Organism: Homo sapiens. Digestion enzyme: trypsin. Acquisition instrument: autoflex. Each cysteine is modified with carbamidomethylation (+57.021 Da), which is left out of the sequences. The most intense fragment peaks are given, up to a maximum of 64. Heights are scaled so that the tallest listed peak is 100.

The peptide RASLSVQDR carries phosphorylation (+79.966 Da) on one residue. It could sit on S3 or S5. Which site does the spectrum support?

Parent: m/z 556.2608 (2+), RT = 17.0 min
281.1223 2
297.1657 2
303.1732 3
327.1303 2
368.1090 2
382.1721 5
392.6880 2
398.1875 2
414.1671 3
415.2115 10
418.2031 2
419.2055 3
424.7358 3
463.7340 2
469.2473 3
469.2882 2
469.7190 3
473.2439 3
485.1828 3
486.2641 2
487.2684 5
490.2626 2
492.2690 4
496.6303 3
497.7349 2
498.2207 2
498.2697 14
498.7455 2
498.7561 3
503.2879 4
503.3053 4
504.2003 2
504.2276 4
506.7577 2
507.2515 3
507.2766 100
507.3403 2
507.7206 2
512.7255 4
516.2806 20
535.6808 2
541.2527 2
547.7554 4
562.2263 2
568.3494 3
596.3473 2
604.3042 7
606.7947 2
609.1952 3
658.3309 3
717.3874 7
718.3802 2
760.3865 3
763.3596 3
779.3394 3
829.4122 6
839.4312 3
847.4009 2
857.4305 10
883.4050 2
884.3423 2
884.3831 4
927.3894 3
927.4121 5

The modification resides on S3; written in full, RAS[Phospho]LSVQDR. The ions y_5 at 604.3042 and y_6 at 717.3874 fit S3 and not S5.

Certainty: 99%
Annotated peaks:
mz,ion
297.17,b_3-H3PO4
418.20,y_3
507.28,precursor-H3PO4²⁺
547.76,precursor-NH3²⁺
596.35,b_6-H3PO4
604.30,y_5
717.39,y_6
839.43,b_8-H3PO4
857.43,y_8-H3PO4
884.38,y_7